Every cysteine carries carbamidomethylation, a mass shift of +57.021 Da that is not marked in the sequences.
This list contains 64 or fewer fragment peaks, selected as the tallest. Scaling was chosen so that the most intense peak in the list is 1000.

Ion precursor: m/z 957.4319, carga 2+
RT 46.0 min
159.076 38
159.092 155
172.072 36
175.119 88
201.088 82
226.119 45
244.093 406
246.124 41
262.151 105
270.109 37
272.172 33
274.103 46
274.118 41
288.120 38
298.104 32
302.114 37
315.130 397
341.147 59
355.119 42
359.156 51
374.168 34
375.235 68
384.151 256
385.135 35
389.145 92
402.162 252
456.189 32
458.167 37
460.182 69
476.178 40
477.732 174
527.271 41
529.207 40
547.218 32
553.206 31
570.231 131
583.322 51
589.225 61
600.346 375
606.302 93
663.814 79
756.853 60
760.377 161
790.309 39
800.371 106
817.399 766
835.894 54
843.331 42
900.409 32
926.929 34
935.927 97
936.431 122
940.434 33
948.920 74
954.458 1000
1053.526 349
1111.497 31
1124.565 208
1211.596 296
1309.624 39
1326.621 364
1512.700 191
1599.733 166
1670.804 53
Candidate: (+43.01)-AEASWDSAVHGCPQLSR (prob. 0.99)
Theoretical neutral mass: 1912.8486 Da
Mass error: +0.3 ppm
Bond coverage: 15 of 16
Protein: Kinesin-like protein KIF13B (KIF13B, Q9NQT8)
Location: 1223-1239
Observed mass: 1912.849 Da
Residues whose order the peaks leave open: P13-Q14
Labelled peaks:
159.076 38 internal AS
159.092 155 imm W
172.072 36 ?
175.119 88 y1
201.088 82 internal EA
226.119 45 internal PQ
244.093 406 b2
246.124 41 internal SW-CO
262.151 105 y2
270.109 37 internal EAS-H2O
272.172 33 ?
274.103 46 internal DSA
274.118 41 internal SW
288.120 38 internal EAS
298.104 32 ?
302.114 37 internal WD
315.130 397 b3
341.147 59 ?
355.119 42 internal HGC
359.156 51 ?
374.168 34 a4
375.235 68 y3
384.151 256 b4-H2O
385.135 35 ?
389.145 92 internal SWD
402.162 252 b4
456.189 32 ?
458.167 37 ?
460.182 69 internal ASWD
476.178 40 internal SWDS
477.732 174 y8(2+)
527.271 41 y9(2+)
529.207 40 ?
547.218 32 ?
553.206 31 ?
570.231 131 b5-H2O
583.322 51 y5-NH3
589.225 61 ?
600.346 375 y5
606.302 93 y11(2+)
663.814 79 y12(2+)
756.853 60 y13(2+)
760.377 161 y6
790.309 39 ?
800.371 106 y14(2+)
817.399 766 y7
835.894 54 y15(2+)
843.331 42 b8-H2O
900.409 32 y16(2+)
926.929 34 ?
935.927 97 ?
936.431 122 ?
940.434 33 ?
948.920 74 precursor-NH3(2+)
954.458 1000 y8
1053.526 349 y9
1111.497 31 ?
1124.565 208 y10
1211.596 296 y11
1309.624 39 ?
1326.621 364 y12
1512.700 191 y13
1599.733 166 y14
1670.804 53 ?

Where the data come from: organism=Homo sapiens. Sample conditions: clinical group: histologically normal; time: adult; material: monocytes; extract: basic reversed-phase peptide fractionation; method: basic reversed-phase fractionation, LTQ Orbitrap Elite; fraction: 17. Protease: trypsin. How were the ions fragmented? By HCD.